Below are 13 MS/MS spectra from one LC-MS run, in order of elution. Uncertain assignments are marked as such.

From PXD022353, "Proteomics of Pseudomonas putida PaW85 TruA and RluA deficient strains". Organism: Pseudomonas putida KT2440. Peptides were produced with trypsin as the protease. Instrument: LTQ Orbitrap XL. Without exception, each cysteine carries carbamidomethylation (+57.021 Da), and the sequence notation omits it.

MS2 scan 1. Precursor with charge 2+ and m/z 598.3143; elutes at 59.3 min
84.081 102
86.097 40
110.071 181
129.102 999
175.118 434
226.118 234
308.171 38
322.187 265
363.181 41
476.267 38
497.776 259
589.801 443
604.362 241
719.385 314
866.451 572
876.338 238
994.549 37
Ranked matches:
1. SNKFDKLGMR (0.99)
Elemental formula: C51H86N16O15S | Monoisotopic mass: 1194.6179 Da | Source protein: Isovaleryl-CoA dehydrogenase, mitochondrial (ivd, Q88FM5)
Interpreted peaks:
- 175.118: y1
- 363.181: y3
- 476.267: y4
- 604.362: y5
- 719.385: y6
- 866.451: y7
- 994.549: y8
- 497.776: y8++
- 589.801: precursor-NH3++
- 84.081: imm K-NH3
- 86.097: imm L/I

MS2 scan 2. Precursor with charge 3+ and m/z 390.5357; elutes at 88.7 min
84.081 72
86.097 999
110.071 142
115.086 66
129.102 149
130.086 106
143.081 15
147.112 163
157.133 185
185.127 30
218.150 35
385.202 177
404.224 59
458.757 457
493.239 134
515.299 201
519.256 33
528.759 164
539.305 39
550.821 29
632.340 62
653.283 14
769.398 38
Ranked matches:
1. LASEHLDWAK (0.99)
Elemental formula: C53H80N14O16 | Monoisotopic mass: 1168.5877 Da | Source protein: 6-phosphogluconolactonase (pgl, Q88P30)
Interpreted peaks:
- 147.112: y1
- 218.150: y2
- 404.224: y3
- 519.256: y4
- 632.340: y5
- 769.398: y6
- 385.202: y6++
- 493.239: y8++
- 528.759: y9++
- 185.127: b2
- 129.102: y1-H2O
- 130.086: y1-NH3
- 157.133: a2
- 84.081: imm K-NH3
- 86.097: imm L/I
- 110.071: imm H

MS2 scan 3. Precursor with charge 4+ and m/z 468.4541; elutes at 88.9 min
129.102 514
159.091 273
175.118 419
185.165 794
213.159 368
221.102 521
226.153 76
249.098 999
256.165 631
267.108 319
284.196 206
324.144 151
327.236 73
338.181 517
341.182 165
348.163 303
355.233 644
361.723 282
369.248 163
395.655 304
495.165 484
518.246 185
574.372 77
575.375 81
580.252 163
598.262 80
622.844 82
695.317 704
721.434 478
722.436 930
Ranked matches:
1. EHMDWHPKDPEMYR (0.90)
Elemental formula: C82H115N23O24S2 | Monoisotopic mass: 1869.7927 Da | Source protein: Glycosyl transferase (PP_1786, Q88LZ0)
Interpreted peaks:
- 175.118: y1
- 338.181: y2
- 598.262: y4
- 695.317: y5
- 348.163: y5++
- 518.246: y8++
- 267.108: b2
- 580.252: y4-H2O
- 249.098: b2-H2O
- 495.165: b4-H2O
- 226.153: internal PK
- 324.144: internal WH
- 341.182: internal PKD
- 159.091: imm W

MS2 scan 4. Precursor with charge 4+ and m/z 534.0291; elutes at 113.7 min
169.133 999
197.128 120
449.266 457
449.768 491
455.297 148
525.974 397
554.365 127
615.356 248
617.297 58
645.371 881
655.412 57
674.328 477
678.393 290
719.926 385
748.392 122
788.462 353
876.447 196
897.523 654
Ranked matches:
1. GKGVLVTMNDEIQSGRDVSK (0.90)
Elemental formula: C88H153N27O32S | Monoisotopic mass: 2132.0896 Da | Source protein: Glutaminase-asparaginase (ansB, Q88K39)
Interpreted peaks:
- 748.392: y7
- 876.447: y8
- 674.328: y12++
- 455.297: b5
- 554.365: b6
- 655.412: b7

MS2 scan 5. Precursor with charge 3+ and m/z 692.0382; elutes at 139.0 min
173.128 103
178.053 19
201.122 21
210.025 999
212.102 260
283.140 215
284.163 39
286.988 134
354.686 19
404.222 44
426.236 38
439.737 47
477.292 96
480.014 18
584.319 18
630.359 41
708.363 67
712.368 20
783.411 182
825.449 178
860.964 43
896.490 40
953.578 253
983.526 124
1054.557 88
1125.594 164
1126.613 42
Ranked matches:
1. AAPNAPVSAAVAASLAQTQAHK (0.90)
Elemental formula: C89H148N28O29 | Monoisotopic mass: 2073.0967 Da | Source protein: Chromosomal replication initiator protein DnaA (dnaA, P0A116)
Interpreted peaks:
- 584.319: y5
- 712.368: y6
- 783.411: y7
- 896.490: y8
- 983.526: y9
- 1054.557: y10
- 1125.594: y11
- 825.449: y17++
- 860.964: y18++
- 708.363: b8
- 439.737: y8-H2O++
- 283.140: internal APN

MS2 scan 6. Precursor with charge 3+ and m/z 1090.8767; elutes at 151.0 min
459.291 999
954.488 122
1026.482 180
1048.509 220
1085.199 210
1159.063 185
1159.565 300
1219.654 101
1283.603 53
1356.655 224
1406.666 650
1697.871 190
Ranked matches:
1. KGPYLFYDAQASDRPVNEPPAPPWDPSKK (0.60)
2. another sequence or form (0.40)
Interpreted peaks:
- 459.291: y4
- 1219.654: y11
- 1356.655: y24++
- 1026.482: b18++
- 1159.063: b21++
- 1406.666: b25++
- 1085.199: precursor-NH3+++
- 1159.565: b21++ isotope

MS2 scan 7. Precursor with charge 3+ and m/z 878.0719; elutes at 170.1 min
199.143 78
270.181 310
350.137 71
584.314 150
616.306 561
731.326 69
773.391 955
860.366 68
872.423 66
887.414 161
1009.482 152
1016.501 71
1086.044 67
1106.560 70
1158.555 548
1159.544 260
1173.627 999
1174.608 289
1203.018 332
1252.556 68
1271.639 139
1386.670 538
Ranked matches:
1. KVSDYFRDFIGCQEGVDGPGETR (0.90)
Elemental formula: C113H170N32O39S | Monoisotopic mass: 2631.2024 Da | Source protein: Nucleoid-associated protein PP_0973 (PP_0973, Q88P80)
Interpreted peaks:
- 616.306: y6
- 731.326: y7
- 887.414: y9
- 1203.018: y21++
- 1252.556: y22++
- 1158.555: b9
- 1271.639: b10
- 860.366: y16-NH3++

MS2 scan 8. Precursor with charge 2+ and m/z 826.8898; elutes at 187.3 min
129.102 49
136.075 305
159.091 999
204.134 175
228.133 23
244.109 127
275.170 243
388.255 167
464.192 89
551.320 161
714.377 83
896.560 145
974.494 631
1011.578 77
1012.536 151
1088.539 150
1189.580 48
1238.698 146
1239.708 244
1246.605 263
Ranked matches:
1. YGWGTNPYYYLAGK (0.99)
Elemental formula: C81H105N17O21 | Monoisotopic mass: 1651.7671 Da | Source protein: Aldolase/synthase (PP_1791, Q88LY5)
Interpreted peaks:
- 204.134: y2
- 275.170: y3
- 388.255: y4
- 551.320: y5
- 714.377: y6
- 974.494: y8
- 1088.539: y9
- 1189.580: y10
- 1246.605: y11
- 464.192: b4
- 129.102: y1-H2O
- 244.109: internal GW
- 136.075: imm Y
- 159.091: imm W

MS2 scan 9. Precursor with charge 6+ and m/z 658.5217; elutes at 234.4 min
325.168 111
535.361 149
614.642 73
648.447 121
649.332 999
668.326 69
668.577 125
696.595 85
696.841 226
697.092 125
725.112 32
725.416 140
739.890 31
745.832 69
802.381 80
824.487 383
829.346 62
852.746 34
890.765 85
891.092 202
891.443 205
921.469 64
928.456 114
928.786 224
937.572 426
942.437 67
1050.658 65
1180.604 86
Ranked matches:
1. TSTPKPLVLIILDGFGHSDIPEHNAIFAANKPVYDR (0.90)
Elemental formula: C181H281N47O52 | Monoisotopic mass: 3945.0789 Da | Source protein: 2,3-bisphosphoglycerate-independent phosphoglycerate mutase (gpmI, Q88CX4)
Interpreted peaks:
- 649.332: y5
- 325.168: y5++
- 1180.604: y10
- 739.890: y13++
- 921.469: y16++
- 614.642: y16+++
- 890.765: y24+++
- 928.456: y25+++
- 725.416: b7
- 824.487: b8
- 937.572: b9
- 1050.658: b10
- 535.361: internal PKPLV
- 648.447: internal PKPLVL
- 891.092: y24+++ isotope
- 928.786: y25+++ isotope

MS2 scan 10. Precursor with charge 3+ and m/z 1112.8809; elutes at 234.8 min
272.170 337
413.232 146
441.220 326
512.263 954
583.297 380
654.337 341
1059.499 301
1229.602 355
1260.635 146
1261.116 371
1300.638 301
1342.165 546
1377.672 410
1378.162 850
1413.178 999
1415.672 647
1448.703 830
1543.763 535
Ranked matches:
1. FVGHAAAYAYLAMQDAIKDAGLTEEQVSNPR (0.90)
Elemental formula: C147H226N40O47S | Monoisotopic mass: 3335.6245 Da | Source protein: 3-oxoacyl-[acyl-carrier-protein] synthase 1 (fabB, Q88FC3)
Interpreted peaks:
- 272.170: y2
- 1059.499: y9
- 1229.602: y11
- 1300.638: y12
- 1415.672: y13
- 1543.763: y14
- 1260.635: y23++
- 1342.165: y24++
- 1377.672: y25++
- 1413.178: y26++
- 1448.703: y27++
- 441.220: b4
- 512.263: b5
- 583.297: b6
- 654.337: b7
- 1378.162: y25++ isotope

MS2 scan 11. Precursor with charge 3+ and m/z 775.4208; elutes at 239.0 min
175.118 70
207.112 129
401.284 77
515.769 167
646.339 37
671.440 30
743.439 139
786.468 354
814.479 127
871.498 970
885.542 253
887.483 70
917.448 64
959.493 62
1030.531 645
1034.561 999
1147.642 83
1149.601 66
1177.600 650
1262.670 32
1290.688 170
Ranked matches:
1. IGVARDEAFAFIYGANLDLLR (0.75)
2. IGVARDEAFAFLYGANLDLLR (0.10)
Mass alone cannot separate the I and L versions.
Interpreted peaks under the best match:
- 175.118: y1
- 401.284: y3
- 743.439: y6
- 814.479: y7
- 871.498: y8
- 1034.561: y9
- 1147.642: y10
- 959.493: b9
- 1030.531: b10
- 515.769: b10++
- 1177.600: b11
- 1290.688: b12
- 1149.601: a11

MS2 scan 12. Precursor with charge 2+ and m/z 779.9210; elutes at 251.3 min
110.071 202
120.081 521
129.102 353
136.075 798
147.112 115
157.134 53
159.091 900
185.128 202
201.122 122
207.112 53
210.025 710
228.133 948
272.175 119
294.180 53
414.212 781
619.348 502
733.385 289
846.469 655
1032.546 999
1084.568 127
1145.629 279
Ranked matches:
1. INWLWINPEVFK (0.99)
Elemental formula: C78H111N17O17 | Monoisotopic mass: 1557.8344 Da | Source protein: Mannose/glucose ABC transporter, glucose-binding periplasmic protein (gtsA, Q88P38)
Interpreted peaks:
- 147.112: y1
- 294.180: y2
- 619.348: y5
- 733.385: y6
- 846.469: y7
- 1032.546: y8
- 1145.629: y9
- 228.133: b2
- 414.212: b3
- 129.102: y1-H2O
- 120.081: imm F
- 159.091: imm W

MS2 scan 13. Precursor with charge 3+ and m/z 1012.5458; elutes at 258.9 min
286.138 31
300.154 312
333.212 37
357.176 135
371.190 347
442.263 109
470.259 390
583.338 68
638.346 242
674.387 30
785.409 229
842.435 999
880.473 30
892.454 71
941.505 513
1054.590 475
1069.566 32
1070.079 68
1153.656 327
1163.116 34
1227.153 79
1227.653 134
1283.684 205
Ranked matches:
1. ALDAVIESVTGALKQGDDVVLVGFGTFSVK (0.90)
Elemental formula: C137H223N33O44 | Monoisotopic mass: 3034.6227 Da | Source protein: DNA-binding protein HU-beta (hupB, Q88KI7)
Interpreted peaks:
- 333.212: y3
- 638.346: y6
- 785.409: y7
- 842.435: y8
- 941.505: y9
- 1054.590: y10
- 1153.656: y11
- 1069.566: y21++
- 1227.153: y24++
- 1283.684: y25++
- 300.154: b3
- 371.190: b4
- 470.259: b5
- 583.338: b6
- 892.454: b18++
- 880.473: b9-H2O
- 442.263: a5
- 286.138: internal DAV
- 1227.653: y24++ isotope